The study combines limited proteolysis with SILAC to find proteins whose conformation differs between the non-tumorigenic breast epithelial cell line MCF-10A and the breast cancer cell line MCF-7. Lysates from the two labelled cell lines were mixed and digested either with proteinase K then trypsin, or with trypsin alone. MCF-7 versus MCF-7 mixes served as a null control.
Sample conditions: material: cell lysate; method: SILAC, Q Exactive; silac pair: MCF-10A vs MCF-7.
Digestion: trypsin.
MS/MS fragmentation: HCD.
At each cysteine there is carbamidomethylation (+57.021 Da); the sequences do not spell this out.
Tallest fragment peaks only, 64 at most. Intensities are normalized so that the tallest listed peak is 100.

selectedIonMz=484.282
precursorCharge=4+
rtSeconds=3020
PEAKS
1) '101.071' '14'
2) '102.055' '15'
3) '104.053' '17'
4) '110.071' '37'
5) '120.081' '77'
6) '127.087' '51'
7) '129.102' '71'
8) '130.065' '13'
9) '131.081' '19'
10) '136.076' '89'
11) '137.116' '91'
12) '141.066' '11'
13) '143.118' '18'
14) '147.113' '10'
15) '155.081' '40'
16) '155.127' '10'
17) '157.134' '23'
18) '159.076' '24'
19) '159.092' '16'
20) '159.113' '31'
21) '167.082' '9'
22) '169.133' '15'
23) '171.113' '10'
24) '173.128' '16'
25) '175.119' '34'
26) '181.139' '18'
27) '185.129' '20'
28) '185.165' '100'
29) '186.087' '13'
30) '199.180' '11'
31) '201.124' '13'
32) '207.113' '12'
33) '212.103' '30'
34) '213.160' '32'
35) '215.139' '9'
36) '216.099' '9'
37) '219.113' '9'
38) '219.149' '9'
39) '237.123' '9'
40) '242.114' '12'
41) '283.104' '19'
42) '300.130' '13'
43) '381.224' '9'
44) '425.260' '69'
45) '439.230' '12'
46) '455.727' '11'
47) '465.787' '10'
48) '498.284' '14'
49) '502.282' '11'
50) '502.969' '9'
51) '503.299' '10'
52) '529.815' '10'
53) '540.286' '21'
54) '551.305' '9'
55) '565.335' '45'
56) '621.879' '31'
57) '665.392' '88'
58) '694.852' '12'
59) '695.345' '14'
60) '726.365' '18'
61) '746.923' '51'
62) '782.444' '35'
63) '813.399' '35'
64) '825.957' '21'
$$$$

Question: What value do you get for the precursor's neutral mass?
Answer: Taking the proton mass 1.00728 off the m/z and then multiplying by 4 gives 1933.099 Da.

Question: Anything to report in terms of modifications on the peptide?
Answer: No, nothing to report.

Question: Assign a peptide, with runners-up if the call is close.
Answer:
- LVASAYSIAQKAGMIVRR | 99%

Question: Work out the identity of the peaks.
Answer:
mz,ion
101.071,immonium Q
104.053,immonium M
136.076,immonium Y
175.119,y1
185.165,a2
213.160,b2
465.787,y8(2+)
498.284,y13(3+)
529.815,y9(2+)
565.335,y10(2+)
621.879,y11(2+)
665.392,y12(2+)
746.923,y13(2+)
782.444,y14(2+)
825.957,y15(2+)

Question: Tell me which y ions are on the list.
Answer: y1, y8, y9, y10, y11, y12, y13, y14 and y15.

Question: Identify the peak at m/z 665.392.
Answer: The annotation at m/z 665.392 is y12(2+), which stands for the last 12 residues (SIAQKAGMIVRR), charge 2+.

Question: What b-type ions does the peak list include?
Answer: b2.

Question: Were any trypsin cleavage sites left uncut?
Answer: No cut occurred after K11 and R17, so the count is 2.